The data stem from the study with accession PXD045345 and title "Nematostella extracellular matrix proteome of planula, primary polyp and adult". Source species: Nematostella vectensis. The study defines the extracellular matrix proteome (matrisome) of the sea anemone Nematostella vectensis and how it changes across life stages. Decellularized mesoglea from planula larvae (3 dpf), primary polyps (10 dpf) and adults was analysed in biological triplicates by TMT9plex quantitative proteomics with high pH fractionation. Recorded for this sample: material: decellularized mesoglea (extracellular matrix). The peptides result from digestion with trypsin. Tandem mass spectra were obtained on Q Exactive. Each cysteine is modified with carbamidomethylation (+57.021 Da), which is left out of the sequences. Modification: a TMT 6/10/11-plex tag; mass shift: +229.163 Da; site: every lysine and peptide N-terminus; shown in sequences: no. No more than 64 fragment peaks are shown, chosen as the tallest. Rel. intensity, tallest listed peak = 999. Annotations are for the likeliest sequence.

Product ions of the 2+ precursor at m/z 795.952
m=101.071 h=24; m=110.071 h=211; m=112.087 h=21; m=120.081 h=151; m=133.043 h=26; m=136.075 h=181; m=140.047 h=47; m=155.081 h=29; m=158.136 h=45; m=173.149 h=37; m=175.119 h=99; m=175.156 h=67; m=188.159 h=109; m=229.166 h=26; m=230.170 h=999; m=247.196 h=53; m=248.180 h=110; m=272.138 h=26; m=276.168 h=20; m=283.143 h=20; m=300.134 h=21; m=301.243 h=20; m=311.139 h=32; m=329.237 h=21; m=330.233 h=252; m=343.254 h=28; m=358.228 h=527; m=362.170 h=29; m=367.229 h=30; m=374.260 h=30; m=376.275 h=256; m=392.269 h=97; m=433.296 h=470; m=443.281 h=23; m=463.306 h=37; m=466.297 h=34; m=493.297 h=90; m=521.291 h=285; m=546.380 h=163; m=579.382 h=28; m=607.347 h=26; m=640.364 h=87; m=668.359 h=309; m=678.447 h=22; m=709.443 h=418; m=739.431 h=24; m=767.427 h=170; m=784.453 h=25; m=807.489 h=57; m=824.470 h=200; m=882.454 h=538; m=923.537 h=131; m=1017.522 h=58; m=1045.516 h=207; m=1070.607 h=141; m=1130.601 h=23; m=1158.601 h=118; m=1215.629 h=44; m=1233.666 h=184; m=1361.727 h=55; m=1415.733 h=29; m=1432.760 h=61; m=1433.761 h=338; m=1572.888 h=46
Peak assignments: 101.071: immonium Q, 120.081: immonium F, 136.075: immonium Y, 230.170: cleaved tag, 283.143: YF-CO internal, 311.139: YF internal, 330.233: a1, 358.228: b1, 362.170: FVD internal, 376.275: y1, 433.296: y2, 493.297: a2, 521.291: b2, 546.380: y3, 640.364: a3, 668.359: b3, 709.443: y4, 739.431: a4, 767.427: b4, 824.470: y5, 882.454: b5, 923.537: y6, 1017.522: a6, 1045.516: b6, 1070.607: y7, 1130.601: a7, 1158.601: b7, 1215.629: b8, 1233.666: y8
Peptide matches: {"QYFVDYIGK": 0.99}
Molecular formula: C71[13C]8H117N13[15N]2O19
Calculated monoisotopic mass: 1589.8859 Da
Intensity explained: 76%
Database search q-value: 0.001
Taxon: Nematostella vectensis
Neutral mass: 1589.889 Da